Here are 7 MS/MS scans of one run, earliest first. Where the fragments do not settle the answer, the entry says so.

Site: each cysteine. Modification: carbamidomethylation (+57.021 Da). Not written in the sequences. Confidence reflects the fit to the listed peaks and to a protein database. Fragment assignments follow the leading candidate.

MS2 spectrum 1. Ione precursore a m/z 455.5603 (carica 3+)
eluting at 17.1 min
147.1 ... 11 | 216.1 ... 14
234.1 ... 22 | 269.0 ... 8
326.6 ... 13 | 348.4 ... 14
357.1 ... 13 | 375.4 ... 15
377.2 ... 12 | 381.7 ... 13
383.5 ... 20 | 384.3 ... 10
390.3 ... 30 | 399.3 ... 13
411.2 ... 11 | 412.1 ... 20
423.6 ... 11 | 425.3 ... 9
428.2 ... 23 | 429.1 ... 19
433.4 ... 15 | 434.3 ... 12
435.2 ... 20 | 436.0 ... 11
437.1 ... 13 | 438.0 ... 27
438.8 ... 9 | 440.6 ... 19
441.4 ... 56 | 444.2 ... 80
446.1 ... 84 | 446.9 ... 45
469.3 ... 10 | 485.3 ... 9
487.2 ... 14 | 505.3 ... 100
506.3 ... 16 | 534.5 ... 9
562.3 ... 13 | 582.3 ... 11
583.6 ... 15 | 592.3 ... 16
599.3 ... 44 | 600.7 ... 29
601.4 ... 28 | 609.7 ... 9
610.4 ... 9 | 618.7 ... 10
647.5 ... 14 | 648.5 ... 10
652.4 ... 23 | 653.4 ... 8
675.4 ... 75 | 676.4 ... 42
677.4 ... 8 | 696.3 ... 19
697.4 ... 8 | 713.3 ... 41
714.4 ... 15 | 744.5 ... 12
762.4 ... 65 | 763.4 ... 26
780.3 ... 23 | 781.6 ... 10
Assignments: y4 = 505.3 | b5 = 599.3 | b6 = 713.3 | y3 = 390.3 | b3 = 428.2 | y5 = 652.4 | y4 M+1 = 506.3 | y10++ = 583.6 | b6 M+1 = 714.4 | y5++ = 326.6 | y1 = 147.1 | b3-NH3 = 411.2 | y8++ = 469.3 | b4 = 485.3 | b10++ = 609.7 | y5 M+1 = 653.4
Match: (carb)-RVEGNNFDSRK
How sure: more likely than not
Next best: nothing close

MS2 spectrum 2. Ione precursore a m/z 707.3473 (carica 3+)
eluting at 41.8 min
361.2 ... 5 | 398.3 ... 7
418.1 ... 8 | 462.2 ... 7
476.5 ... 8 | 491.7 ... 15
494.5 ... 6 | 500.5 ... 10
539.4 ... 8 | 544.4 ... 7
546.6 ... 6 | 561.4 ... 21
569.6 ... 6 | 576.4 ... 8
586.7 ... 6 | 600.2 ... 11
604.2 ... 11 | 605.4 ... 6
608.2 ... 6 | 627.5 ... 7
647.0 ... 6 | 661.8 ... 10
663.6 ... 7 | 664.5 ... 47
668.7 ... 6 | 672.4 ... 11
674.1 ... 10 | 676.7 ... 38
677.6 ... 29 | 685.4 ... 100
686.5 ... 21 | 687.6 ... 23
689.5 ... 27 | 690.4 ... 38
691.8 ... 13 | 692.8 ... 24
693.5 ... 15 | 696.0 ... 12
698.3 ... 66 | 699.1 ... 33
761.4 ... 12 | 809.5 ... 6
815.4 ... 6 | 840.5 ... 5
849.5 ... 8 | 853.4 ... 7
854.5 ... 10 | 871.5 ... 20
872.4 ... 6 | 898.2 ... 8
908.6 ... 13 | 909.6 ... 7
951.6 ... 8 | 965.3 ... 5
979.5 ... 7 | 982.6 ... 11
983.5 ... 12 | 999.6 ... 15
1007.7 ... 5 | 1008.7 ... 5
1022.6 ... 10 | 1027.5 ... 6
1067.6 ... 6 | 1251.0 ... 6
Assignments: b5-NH3 = 687.6 | b9++ = 561.4 | y7 = 871.5 | y8 = 999.6 | b7 = 908.6 | b6 = 761.4 | y7-NH3 = 854.5 | b8 = 1022.6 | y8++ = 500.5 | b11-H2O++ = 674.1 | b7 M+1 = 909.6 | y3 = 398.3 | y5 = 627.5 | y7 M+1 = 872.4
Match: (carb)-RNKYVGFNVQDETQNHK
How sure: about even
Next best: RNK(carb)YVGFNVQDETQNHK (less likely)
Organism: Bacillus subtilis

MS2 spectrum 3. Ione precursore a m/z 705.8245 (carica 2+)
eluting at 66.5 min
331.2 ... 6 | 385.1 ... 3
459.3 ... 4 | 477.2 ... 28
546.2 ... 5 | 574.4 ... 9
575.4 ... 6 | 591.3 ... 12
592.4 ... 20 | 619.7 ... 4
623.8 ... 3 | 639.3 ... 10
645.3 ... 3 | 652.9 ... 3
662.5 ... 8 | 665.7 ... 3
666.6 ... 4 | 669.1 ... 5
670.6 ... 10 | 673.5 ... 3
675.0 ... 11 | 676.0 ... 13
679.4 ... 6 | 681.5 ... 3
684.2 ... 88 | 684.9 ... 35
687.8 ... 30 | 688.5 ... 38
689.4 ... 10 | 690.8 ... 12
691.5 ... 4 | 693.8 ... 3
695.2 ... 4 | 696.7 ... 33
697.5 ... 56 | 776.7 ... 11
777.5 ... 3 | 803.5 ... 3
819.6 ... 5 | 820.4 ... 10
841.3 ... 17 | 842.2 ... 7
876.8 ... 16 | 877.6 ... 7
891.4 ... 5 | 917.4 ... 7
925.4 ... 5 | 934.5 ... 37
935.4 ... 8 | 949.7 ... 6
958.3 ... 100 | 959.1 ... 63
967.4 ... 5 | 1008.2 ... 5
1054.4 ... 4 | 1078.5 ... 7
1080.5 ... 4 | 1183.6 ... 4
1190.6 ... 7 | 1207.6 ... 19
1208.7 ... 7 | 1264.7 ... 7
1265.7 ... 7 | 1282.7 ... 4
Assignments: b7 = 934.5 | precursor-H2O++ = 696.7 | y5 = 477.2 | y6 = 592.4 | b10 = 1207.6 | b4 = 591.3 | y8 = 820.4 | b4-NH3 or y6-H2O = 574.4 | b7 M+1 = 935.4 | b10-NH3 = 1190.6 | b11 = 1264.7 | b7-NH3 = 917.4 | b10 M+1 = 1208.7 | b9 = 1078.5 | b11 M+1 = 1265.7 | b2 = 331.2 | y9 = 967.4 | b6 = 819.6 | y5-H2O = 459.3 | y10 = 1080.5
Match: (carb)-MRIFNNDGSEGK
How sure: more likely than not
Next best: nothing close

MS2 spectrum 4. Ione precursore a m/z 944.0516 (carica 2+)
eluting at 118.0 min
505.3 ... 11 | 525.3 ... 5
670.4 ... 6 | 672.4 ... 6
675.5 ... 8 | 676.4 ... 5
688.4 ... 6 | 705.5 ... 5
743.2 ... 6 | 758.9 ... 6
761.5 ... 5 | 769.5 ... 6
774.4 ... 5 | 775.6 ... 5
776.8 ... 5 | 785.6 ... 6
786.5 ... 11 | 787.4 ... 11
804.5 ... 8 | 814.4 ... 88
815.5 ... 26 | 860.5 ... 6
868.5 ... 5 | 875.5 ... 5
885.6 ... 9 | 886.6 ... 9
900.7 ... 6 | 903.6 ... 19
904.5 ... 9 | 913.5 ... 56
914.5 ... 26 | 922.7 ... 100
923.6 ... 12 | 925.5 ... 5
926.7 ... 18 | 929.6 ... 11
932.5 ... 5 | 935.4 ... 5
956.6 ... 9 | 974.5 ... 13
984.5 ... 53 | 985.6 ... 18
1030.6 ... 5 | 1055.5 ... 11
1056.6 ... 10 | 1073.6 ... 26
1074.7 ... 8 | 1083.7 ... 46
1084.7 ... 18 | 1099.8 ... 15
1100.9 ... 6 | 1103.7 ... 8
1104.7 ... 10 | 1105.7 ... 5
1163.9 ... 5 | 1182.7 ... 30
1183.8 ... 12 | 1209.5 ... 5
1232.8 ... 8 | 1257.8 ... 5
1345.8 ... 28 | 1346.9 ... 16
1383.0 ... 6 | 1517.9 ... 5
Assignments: y7 = 814.4 | y8 = 913.5 | y9 = 984.5 | y10 = 1083.7 | y11 = 1182.7 | y12 = 1345.8 | b10 = 1073.6 | y7 M+1 = 815.5 | y8 M+1 = 914.5 | b8 = 903.6 | y10 M+1 = 1084.7 | y9 M+1 = 985.6 | y12 M+1 = 1346.9 | b9 = 974.5 | y11 M+1 = 1183.8 | b7-H2O = 786.5 | y4 = 505.3 | b10-H2O = 1055.5 | b9-H2O = 956.6 | b8 M+1 = 904.5 | b7 = 804.5 | b10 M+1 = 1074.7 | b6-NH3 = 688.4 | y13++ = 758.9 | b6 = 705.5 | b5-NH3 = 525.3 | a8 = 875.5
Match: TLGVK(carb)YVVAVPLVTEQK
How sure: more likely than not
Next best: (carb)-TLGVKYVVAVPLVTEQK (less likely)
Organism: Bacillus subtilis

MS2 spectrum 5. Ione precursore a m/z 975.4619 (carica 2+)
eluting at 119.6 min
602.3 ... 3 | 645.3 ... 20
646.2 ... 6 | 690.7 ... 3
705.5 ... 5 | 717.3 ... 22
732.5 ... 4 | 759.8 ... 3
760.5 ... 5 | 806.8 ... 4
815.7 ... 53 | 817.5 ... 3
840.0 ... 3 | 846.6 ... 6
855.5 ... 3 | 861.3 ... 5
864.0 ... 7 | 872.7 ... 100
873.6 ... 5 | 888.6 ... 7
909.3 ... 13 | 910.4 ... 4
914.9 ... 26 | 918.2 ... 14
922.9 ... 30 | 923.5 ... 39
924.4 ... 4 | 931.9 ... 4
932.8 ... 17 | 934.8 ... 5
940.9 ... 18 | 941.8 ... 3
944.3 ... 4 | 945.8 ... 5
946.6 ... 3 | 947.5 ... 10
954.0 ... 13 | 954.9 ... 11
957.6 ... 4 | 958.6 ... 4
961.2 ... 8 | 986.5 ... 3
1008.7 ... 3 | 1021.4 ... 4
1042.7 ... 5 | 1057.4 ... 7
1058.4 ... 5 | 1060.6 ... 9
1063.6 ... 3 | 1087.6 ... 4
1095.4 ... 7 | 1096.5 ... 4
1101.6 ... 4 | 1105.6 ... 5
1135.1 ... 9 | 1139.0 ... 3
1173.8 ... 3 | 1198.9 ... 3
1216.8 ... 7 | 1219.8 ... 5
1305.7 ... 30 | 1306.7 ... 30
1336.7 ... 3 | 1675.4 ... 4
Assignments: y15++ = 872.7 | y14++ = 815.7 | y11 M+1 = 1306.7 | y11 = 1305.7 | b5 = 645.3 | y7 = 909.3 | y9 = 1095.4 | b5 M+1 = 646.2 | y7 M+1 = 910.4 | y9 M+1 = 1096.5 | b7 = 855.5
Match: (carb)-YNPNLPLSVCMENVEK
How sure: less likely
Next best: nothing close

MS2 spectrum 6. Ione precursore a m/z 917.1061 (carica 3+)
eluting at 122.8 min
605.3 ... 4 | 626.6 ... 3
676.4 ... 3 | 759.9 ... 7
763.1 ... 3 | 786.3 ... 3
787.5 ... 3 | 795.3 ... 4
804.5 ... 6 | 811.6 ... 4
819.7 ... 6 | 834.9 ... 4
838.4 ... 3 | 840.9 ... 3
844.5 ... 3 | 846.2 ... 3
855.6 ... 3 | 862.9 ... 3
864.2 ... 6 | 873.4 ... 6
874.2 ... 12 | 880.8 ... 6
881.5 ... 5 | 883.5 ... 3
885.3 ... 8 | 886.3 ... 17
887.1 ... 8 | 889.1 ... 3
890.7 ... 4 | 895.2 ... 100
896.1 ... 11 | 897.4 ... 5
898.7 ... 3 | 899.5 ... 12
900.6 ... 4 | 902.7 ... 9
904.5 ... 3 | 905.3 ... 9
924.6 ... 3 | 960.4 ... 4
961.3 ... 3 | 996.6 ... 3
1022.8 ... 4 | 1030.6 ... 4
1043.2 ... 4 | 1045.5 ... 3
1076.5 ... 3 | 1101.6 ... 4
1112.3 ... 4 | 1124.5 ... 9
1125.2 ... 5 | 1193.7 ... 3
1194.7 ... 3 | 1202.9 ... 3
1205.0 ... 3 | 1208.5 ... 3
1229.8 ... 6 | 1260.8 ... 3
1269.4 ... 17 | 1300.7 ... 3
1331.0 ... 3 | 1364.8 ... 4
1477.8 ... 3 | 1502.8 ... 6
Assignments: b12 = 1364.8 | b15++ = 862.9
Match: (carb)-GQLFETFRGDGLCLSTPSGSTAYNK
How sure: less likely
Next best: nothing close

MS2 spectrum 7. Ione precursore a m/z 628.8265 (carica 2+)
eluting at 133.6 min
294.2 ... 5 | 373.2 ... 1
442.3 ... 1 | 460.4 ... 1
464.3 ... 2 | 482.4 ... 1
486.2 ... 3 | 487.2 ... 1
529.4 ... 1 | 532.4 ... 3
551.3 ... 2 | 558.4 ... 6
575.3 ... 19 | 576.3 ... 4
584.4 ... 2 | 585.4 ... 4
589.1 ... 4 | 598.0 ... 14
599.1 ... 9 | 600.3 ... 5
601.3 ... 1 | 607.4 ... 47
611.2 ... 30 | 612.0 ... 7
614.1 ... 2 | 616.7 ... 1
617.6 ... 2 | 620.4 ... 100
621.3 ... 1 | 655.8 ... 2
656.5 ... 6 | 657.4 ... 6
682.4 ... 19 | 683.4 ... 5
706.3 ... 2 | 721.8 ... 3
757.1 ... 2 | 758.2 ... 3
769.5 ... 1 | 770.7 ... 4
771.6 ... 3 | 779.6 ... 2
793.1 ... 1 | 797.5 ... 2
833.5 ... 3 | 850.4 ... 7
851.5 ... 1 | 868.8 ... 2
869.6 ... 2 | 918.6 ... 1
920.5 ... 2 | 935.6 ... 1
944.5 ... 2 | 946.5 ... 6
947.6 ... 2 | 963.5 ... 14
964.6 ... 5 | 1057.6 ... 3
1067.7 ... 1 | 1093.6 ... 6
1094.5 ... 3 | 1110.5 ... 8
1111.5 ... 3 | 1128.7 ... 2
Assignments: y6 = 682.4 | b4 = 575.3 | b8 = 963.5 | b9 = 1110.5 | b7 = 850.4 | b8-NH3 = 946.5 | b9-NH3 = 1093.6 | b4-NH3 = 558.4 | y2 = 294.2 | y6 M+1 = 683.4 | b8 M+1 = 964.6 | b4 M+1 = 576.3 | b9 M+1 = 1111.5 | b7-NH3 = 833.5 | b9-NH3 M+1 = 1094.5 | y9 = 1057.6 | y4 = 464.3 | b8-NH3 M+1 = 947.6 | b5 = 706.3 | b7 M+1 = 851.5
Match: (carb)-RLFDMSGLFK
How sure: highly likely
Next best: nothing close
Precursor mass error: +0.1 ppm
Matched intensity: 30%
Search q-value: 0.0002
Organism: Bacillus subtilis

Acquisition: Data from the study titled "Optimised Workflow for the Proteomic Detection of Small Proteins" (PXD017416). Organism: Bacillus subtilis subsp. subtilis str. 168. Recorded for this sample: strain: 168 trp+; material: cells; extract: Lys-C digest; method: LTQ Orbitrap Elite, CID. Fragmentation by CID. Fragments were measured at unit resolution, so match them within 0.5 m/z.